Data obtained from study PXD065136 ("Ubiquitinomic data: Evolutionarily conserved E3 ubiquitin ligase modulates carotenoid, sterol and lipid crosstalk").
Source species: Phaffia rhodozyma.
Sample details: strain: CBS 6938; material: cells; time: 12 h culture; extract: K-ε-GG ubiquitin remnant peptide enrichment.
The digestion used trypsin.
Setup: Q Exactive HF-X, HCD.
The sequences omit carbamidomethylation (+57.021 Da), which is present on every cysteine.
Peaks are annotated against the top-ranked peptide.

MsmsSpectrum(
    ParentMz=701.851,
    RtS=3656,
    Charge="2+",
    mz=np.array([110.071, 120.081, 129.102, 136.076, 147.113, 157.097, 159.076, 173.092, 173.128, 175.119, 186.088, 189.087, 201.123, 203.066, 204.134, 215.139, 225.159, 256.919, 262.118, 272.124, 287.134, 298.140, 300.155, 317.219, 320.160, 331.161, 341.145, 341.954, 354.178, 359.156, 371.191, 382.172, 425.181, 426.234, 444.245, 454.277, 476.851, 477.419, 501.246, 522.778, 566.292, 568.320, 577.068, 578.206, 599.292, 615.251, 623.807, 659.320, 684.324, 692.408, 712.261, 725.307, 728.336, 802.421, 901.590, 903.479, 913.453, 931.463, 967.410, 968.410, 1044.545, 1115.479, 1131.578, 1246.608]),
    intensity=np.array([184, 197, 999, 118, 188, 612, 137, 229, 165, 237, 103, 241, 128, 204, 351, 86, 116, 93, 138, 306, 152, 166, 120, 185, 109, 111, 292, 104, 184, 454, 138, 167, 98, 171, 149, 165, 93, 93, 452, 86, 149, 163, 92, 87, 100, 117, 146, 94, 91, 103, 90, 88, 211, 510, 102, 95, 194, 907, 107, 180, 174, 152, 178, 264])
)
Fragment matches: {"H immonium": 110.071, "F immonium": 120.081, "a2": 129.102, "y1": 147.113, "b2": 157.097, "SI-CO internal": 173.128, "SI internal": 201.123, "DS internal": 203.066, "y2": 204.134, "FN internal": 262.118, "b3": 272.124, "y3": 317.219, "a4": 331.161, "b4-H2O": 341.145, "b4": 359.156, "y4": 454.277, "y9++": 522.778, "y10++": 566.292, "y5": 568.320, "y11++": 623.807, "y7": 802.421, "y8-H2O": 913.453, "y8": 931.463, "y9": 1044.545, "y10": 1131.578, "y11": 1246.608}
Peptide call: GVDSIESFNHLGK 0.99
Mods: none | Elemental formula: C61H95N17O21 | Calculated mass: 1401.6888 Da | Backbone bonds with an ion: 10 of 12 | Source protein: Uncharacterized protein CLU1/cluA/TIF31 involved in mitochondrial morphology/distribution, also found associated with eIF-3 (A0A0F7SHE6) | Residues the ladder does not order: G1-V2, S7-F8